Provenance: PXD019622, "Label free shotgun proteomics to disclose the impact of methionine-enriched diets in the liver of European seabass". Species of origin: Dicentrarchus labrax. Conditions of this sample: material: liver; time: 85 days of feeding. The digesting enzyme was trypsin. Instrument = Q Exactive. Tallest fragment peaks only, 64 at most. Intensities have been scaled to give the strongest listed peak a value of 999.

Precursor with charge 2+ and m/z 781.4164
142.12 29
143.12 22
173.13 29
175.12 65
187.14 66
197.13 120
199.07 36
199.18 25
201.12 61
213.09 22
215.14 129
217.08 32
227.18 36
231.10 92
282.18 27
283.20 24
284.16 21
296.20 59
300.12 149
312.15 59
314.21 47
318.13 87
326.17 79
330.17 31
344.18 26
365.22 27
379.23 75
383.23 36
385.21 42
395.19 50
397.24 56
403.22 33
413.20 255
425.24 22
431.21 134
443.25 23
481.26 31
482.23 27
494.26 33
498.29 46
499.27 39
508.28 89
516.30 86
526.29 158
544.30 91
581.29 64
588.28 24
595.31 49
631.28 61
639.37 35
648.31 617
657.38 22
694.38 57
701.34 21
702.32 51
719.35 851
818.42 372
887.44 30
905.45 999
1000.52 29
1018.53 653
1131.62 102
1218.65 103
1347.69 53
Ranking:
* ITESLLSVAPSGMTR	very high
Precursor mass error: +0.1 ppm; Explained intensity: 87%; Bond coverage: 9 of 14; Protein: 4-aminobutyrate aminotransferase, mitochondrial (abat, A0A8C4DWV3); Location: 150-164
Assigned peaks: y9 = 905.45; y7 = 719.35; y10 = 1018.53; y6 = 648.31; y8 = 818.42; b4-H2O = 413.20; b5-H2O = 526.29; internal TES-H2O = 300.12; b4 = 431.21; b2 = 215.14; b2-H2O = 197.13; y12 = 1218.65; y11 = 1131.62; internal TE = 231.10; b5 = 544.30; internal TES = 318.13; a5 = 516.30; b3-H2O = 326.17; a2 = 187.14; y1 = 175.12; internal SL = 201.12; y6-NH3 = 631.28; internal SLL-H2O = 296.20; internal ESL-H2O = 312.15; y13 = 1347.69; y7-NH3 = 702.32; internal SLL = 314.21; internal LL = 227.18; internal ES-H2O = 199.07; b6-H2O = 639.37; a4 = 403.22; internal ES = 217.08; internal ESL = 330.17; y9-H2O = 887.44; y10-H2O = 1000.52; internal SL-CO = 173.13; b3 = 344.18; internal LL-CO = 199.18; internal ESLL = 443.25; b6 = 657.38; internal TE-H2O = 213.09; y7-H2O = 701.34